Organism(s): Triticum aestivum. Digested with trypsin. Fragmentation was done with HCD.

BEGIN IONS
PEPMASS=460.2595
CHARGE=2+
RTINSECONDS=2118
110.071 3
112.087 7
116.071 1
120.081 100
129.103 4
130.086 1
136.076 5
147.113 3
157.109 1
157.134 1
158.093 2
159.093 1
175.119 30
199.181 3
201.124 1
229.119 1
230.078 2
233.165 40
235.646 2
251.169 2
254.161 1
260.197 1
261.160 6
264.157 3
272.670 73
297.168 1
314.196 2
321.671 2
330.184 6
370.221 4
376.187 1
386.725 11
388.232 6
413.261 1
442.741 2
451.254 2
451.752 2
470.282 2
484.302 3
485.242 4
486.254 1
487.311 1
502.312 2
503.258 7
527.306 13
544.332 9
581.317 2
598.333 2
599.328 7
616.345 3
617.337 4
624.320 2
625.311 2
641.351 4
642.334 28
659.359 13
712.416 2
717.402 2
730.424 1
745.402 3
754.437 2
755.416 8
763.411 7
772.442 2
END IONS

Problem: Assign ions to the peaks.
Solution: y1 175.119, y4 487.311, y5 544.332, y5++ 272.670, y6 659.359, y6++ 330.184, y7 772.442, y7++ 386.725, b2 261.160, b3 376.187, b7 745.402, y1-H2O 157.109, y1-NH3 158.093, y2-NH3 314.196, y3-NH3 413.261, y4-NH3 470.282, y4-NH3++ 235.646, y5-NH3 527.306, y5-NH3++ 264.157, y6-H2O 641.351, y6-NH3 642.334, y6-NH3++ 321.671, y7-H2O 754.437, y7-NH3 755.416, a2 233.165, a7 717.402, precursor-H2O++ 451.254, internal-LD-CO 201.124, internal-LD 229.119, internal-DGG 230.078, internal-GGVR 370.221, immonium R-NH3 112.087, immonium F 120.081, precursor-H2O++ iso1 451.752

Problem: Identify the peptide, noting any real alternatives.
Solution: FLDGGVRR
Chance of being right: 0.99
Close rivals: none

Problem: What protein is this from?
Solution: (S)-2-hydroxy-acid oxidase (LOC123044949, A0A3B6C505), residues 291 to 298; the same sequence is also encoded elsewhere (other genes: 6).